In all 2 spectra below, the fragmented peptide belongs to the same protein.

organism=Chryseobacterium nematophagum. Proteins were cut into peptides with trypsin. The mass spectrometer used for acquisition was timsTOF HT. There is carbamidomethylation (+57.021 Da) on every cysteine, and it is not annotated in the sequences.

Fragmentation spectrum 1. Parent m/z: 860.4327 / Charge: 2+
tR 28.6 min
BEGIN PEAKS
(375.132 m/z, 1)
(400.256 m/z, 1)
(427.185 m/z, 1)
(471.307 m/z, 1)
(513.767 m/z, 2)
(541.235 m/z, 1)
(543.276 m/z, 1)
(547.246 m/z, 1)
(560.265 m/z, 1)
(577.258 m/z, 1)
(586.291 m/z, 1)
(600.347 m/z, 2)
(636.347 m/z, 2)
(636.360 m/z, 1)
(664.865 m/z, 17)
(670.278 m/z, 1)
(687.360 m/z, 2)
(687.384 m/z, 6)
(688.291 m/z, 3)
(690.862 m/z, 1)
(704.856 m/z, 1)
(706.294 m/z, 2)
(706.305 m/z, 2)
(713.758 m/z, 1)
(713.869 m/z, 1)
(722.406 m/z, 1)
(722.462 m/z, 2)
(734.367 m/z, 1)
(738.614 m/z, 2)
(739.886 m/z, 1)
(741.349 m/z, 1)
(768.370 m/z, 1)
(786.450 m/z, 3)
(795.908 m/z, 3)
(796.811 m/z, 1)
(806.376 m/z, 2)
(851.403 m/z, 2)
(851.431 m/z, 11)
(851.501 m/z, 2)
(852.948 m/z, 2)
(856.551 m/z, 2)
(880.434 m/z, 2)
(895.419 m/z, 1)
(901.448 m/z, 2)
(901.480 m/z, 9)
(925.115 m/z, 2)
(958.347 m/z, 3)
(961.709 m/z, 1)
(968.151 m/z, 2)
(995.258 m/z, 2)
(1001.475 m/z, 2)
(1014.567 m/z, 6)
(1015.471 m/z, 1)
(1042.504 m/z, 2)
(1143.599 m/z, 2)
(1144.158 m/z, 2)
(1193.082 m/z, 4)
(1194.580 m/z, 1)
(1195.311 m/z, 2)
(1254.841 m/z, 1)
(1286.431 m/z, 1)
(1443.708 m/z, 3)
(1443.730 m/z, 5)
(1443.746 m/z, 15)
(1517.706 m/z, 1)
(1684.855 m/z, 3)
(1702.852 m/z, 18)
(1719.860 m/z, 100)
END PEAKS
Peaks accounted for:
471.307  y4
577.258  b5
600.347  y5
636.347  y11^2
664.865  y12^2
687.384  y6
688.291  b6-H2O
706.305  b6
713.869  y13-NH3^2
786.450  y7
795.908  y14^2
851.431  parent-H2O^2
901.480  y8
1014.567  y9
1015.471  b9-H2O
1143.599  y10
1443.746  y13
1719.860  parent
Top candidate: EFN[Deamidated]GKELN[Deamidated]VSEAKPR
Probability: 0.99
Other possibilities: n/a

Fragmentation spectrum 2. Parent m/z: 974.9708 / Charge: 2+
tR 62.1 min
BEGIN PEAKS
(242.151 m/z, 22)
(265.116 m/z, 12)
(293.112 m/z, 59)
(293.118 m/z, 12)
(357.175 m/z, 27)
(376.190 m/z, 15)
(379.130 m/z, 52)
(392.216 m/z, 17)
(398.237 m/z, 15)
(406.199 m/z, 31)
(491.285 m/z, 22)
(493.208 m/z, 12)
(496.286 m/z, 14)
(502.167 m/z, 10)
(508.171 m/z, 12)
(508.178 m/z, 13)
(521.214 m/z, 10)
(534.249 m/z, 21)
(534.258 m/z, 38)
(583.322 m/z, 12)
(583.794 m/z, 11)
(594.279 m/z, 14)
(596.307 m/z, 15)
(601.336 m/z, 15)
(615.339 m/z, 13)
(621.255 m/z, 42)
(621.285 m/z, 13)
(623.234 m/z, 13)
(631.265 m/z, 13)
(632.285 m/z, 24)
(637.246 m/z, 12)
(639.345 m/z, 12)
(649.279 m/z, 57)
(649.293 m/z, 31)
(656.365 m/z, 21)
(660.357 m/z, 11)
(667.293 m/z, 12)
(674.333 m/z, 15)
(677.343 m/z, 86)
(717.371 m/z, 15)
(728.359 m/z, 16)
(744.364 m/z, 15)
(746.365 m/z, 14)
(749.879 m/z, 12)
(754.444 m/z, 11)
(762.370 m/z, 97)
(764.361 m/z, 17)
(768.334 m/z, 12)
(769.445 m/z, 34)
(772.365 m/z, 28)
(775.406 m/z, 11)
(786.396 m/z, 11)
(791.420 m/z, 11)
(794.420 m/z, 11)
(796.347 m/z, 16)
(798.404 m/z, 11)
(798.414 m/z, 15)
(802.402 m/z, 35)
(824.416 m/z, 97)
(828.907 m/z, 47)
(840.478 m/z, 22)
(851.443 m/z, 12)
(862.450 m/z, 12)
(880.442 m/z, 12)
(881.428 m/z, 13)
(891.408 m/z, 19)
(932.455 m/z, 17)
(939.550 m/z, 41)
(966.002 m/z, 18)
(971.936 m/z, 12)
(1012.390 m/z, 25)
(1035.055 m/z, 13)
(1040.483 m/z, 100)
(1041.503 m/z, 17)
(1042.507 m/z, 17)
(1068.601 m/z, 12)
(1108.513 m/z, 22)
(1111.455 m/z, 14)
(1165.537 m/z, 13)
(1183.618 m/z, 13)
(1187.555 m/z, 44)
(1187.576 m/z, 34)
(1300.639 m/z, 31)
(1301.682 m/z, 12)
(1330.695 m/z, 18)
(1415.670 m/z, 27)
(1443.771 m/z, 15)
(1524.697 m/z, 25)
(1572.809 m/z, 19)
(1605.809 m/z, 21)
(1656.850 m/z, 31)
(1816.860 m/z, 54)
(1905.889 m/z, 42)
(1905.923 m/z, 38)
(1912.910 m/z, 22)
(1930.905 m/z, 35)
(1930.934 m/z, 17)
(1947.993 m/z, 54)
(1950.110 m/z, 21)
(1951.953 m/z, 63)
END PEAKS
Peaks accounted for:
265.116  a2
293.112  b2
357.175  LQD internal
392.216  y4
406.199  b3
491.285  y5
534.258  b4
594.279  y11^2
621.285  a5
631.265  b5-H2O
649.279  b5
677.343  y7
744.364  b6-H2O
762.370  b6
772.365  y14^2
824.416  y8
828.907  y15^2
891.408  b7-H2O
1040.483  y10
1187.555  y11
1300.639  y12
1415.670  y13
Top candidate: YELQDLFSEFGEVSSAK
Probability: 0.99
Other possibilities: n/a

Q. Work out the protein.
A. RNA-binding protein (D1631_10345, A0A3M7TI25).

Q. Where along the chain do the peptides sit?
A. YELQDLFSEFGEVSSAK (15-31), EFNGKELNVSEAKPR (65-79).

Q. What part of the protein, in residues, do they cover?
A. 32/120 residues (27%).